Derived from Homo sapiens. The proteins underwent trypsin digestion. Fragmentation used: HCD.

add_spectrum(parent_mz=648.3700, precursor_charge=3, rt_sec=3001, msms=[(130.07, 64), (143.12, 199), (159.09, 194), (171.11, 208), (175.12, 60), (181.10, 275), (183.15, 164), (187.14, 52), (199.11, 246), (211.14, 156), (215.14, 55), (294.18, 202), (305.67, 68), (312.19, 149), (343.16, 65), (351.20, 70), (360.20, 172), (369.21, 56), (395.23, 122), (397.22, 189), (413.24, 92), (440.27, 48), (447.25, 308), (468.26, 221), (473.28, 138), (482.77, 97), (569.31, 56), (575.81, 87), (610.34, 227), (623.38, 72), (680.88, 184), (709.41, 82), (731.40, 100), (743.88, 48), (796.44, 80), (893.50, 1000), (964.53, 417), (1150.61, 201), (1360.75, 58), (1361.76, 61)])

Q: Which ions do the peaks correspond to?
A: 143.12 (a2), 159.09 (immonium W), 171.11 (b2), 175.12 (y1), 181.10 (PT-H2O internal), 183.15 (LP-CO internal), 187.14 (TI-CO internal), 199.11 (PT internal), 211.14 (LP internal), 215.14 (TI internal), 294.18 (LPT-H2O internal), 305.67 (y5 2+), 312.19 (LPT internal), 351.20 (b4-H2O), 360.20 (y3), 369.21 (b4), 397.22 (PLW internal), 413.24 (PTIT internal), 447.25 (y8 2+), 468.26 (PLWA internal), 473.28 (y4), 482.77 (y9 2+), 575.81 (y10 2+), 610.34 (y5), 623.38 (PTITPL internal), 680.88 (y12 2+), 709.41 (y6), 731.40 (y13 2+), 796.44 (y7), 893.50 (y8), 964.53 (y9), 1150.61 (y10), 1360.75 (y12), 1361.76 (y12 M+1)

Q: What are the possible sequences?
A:
#1 GLPTITPLWAPSVHIGQR: 99%